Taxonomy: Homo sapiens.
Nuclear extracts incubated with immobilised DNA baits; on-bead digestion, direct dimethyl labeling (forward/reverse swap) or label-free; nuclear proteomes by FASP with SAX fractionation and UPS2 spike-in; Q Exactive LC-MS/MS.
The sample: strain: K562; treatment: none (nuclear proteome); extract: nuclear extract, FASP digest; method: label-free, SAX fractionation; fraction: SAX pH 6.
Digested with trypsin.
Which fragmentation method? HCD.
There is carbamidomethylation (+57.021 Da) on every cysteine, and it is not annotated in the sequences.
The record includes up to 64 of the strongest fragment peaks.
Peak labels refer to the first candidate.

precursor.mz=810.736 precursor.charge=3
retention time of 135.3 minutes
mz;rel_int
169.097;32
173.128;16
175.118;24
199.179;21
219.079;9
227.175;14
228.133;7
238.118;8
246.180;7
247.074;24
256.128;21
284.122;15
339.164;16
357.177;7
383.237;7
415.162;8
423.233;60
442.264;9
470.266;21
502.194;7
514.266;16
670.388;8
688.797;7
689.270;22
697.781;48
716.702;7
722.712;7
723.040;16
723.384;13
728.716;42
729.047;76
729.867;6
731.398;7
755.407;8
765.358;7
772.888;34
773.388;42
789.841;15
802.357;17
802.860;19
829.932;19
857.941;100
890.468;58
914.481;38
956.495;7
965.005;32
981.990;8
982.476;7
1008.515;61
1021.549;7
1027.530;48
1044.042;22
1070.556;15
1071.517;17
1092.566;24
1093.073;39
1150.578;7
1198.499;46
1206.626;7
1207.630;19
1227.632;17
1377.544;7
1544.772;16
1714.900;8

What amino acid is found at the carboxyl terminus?
It is lysine (K).

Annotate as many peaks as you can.
857.941  y16++
729.047  y21+++ isotope
1008.515  y19++
890.468  y8
1027.530  y9
773.388  y14++ isotope
728.716  y21+++
1093.073  y21++ isotope
914.481  y17++
772.888  y14++
169.097  int. PA
965.005  y18++
247.074  b2
1092.566  y21++
1044.042  y20++
256.128  int. PAS
470.266  y4
1227.632  y11
514.266  y9++
1544.772  y14
284.122  int. DPA
219.079  a2
1714.900  y16
670.388  y6
415.162  b4
238.118  int. PAS-H2O
383.237  y3
357.177  int. PAST
502.194  b5
246.180  y2
956.495  y18-NH3++

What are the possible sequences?
MDPASTLGLSTESIHGYSISHVK (very strong)